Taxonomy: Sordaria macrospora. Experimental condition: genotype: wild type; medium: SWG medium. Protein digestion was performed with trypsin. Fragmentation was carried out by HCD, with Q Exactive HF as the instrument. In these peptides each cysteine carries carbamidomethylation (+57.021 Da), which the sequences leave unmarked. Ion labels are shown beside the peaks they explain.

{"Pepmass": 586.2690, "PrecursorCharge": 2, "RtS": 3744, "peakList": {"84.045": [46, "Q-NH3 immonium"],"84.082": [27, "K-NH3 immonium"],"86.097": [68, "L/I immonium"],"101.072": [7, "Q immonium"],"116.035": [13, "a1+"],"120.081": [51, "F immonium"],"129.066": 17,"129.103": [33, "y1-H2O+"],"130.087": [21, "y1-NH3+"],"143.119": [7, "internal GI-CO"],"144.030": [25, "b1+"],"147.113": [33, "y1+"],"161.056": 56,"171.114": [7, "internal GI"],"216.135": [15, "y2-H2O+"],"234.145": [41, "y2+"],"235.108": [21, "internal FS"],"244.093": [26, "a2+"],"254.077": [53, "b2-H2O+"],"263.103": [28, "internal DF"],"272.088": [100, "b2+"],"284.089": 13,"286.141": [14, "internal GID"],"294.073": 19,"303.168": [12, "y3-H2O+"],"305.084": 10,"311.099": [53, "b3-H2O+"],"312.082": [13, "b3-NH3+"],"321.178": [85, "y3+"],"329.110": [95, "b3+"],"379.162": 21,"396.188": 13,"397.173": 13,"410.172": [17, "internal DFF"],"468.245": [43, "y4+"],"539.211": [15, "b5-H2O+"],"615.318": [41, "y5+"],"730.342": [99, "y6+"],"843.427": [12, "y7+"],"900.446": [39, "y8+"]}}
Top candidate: [+27.9949]-DQGIDFFSSK
How sure: medium
Neutral mass: 1170.523 Da